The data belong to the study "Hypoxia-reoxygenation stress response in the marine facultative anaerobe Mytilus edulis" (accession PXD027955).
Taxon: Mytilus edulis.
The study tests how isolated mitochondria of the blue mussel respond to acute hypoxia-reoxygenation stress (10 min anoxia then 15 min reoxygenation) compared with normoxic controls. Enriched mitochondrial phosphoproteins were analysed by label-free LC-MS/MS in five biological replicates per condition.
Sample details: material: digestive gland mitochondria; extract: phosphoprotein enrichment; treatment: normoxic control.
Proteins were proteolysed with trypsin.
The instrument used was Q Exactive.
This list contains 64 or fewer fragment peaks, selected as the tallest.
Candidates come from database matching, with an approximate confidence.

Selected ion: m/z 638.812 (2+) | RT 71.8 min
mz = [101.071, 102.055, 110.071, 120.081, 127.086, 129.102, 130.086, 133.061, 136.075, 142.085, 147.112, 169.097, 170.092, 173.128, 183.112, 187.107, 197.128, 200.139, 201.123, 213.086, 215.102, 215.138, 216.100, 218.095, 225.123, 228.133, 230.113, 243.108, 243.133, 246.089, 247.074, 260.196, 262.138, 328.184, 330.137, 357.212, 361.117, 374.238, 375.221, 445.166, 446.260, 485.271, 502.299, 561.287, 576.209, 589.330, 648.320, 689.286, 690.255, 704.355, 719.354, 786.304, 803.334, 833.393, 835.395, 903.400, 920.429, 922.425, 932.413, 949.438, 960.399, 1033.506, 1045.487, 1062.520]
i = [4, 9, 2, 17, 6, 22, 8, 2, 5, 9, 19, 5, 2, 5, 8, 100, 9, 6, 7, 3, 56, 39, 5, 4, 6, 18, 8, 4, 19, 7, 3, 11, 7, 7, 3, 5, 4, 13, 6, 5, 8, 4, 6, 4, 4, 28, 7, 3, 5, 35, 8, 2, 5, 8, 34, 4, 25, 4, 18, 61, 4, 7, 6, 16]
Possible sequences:
1) DVINMDSQNLK, 0.99
PTMs: none
Chemical formula: C52H89N15O20S
Share of listed intensity explained: 64%
Bonds covered: 9 of 10
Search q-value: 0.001
Protein: Thioredoxin domain-containing protein (MEDL_37520, A0A8S3T177)
Residues: 29-39
Species: Mytilus edulis
Observed mass: 1275.609 Da
Stretches of unproven order: D1-V2
Peak assignments: {"147.112": "y1 +K", "260.196": "y2 +L", "374.238": "y3 +N", "502.299": "y4 +Q", "589.330": "y5 +S", "704.355": "y6 +D", "835.395": "y7 +M", "949.438": "y8 +N", "1062.520": "y9 +I", "215.102": "b2 +DV", "328.184": "b3 +I", "129.102": "y1-18", "130.086": "y1-17", "357.212": "y3-17", "485.271": "y4-17", "932.413": "y8-17", "1045.487": "y9-17", "187.107": "a2", "200.139": "int. IN-28", "218.095": "int. NM-28", "228.133": "int. IN", "243.108": "int. QN", "246.089": "int. NM", "247.074": "int. MD", "361.117": "int. NMD", "445.166": "int. DSQN", "101.071": "imm Q"}